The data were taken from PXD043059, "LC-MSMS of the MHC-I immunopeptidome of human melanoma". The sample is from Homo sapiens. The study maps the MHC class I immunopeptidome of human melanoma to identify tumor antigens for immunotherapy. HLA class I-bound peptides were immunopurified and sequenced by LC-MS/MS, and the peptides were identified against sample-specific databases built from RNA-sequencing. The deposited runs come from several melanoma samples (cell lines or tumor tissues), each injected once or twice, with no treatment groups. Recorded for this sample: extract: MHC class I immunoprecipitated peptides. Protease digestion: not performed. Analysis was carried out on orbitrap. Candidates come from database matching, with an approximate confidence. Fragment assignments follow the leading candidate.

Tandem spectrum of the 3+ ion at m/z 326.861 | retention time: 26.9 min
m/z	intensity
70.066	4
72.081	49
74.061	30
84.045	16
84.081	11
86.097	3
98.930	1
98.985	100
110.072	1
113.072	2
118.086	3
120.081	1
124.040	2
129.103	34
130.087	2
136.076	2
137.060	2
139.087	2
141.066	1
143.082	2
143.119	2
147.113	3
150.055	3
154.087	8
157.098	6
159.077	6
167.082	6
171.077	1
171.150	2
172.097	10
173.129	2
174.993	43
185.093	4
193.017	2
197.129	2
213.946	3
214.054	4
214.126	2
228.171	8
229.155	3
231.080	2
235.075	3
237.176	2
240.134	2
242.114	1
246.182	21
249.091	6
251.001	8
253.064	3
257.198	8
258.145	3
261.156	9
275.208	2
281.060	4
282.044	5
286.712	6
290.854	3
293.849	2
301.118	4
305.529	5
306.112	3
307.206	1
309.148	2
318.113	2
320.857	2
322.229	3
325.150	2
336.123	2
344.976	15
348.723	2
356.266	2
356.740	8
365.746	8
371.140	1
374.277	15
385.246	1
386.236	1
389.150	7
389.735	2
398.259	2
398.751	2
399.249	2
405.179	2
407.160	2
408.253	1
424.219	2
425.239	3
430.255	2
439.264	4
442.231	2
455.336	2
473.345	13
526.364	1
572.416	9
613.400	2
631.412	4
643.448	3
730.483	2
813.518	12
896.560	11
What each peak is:
y1 118.086
y2 246.182
y3 374.277
y4 473.345
y4²⁺ 237.176
y5 572.416
y5²⁺ 286.712
y6 643.448
y6²⁺ 322.229
y7 730.483
y7²⁺ 365.746
y8²⁺ 439.264
b2 249.091
b3 336.123
b4 407.160
y2-H2O 228.171
y2-NH3 229.155
y3-H2O 356.266
y4-H2O 455.336
y7-H2O²⁺ 356.740
y8-CH4SO 813.518
y8-H2O²⁺ 430.255
b2-CH4SO 185.093
b2-H2O 231.080
b3-H2O 318.113
b4-H2O 389.150
b5-CH4SO 442.231
a1 74.061
p-CH4SO³⁺ 305.529
p-H2O³⁺ 320.857
internal-SAV-H2O 240.134
internal-SAV 258.145
internal-M(ox)SA 306.112
internal-M(ox)SAV 405.179
imm. V 72.081
imm. K-NH3 84.081
Interpretation: TM(ox)SAVVKKV
Conf.: 99%
PTMs: oxidation on M2
Molecular formula: C42H79N11O13S
Calculated monoisotopic mass: 977.5580 Da
Cleavages seen: 8 of 8
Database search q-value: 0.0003
Measured neutral mass: 977.561 Da
Residues whose order the peaks leave open: none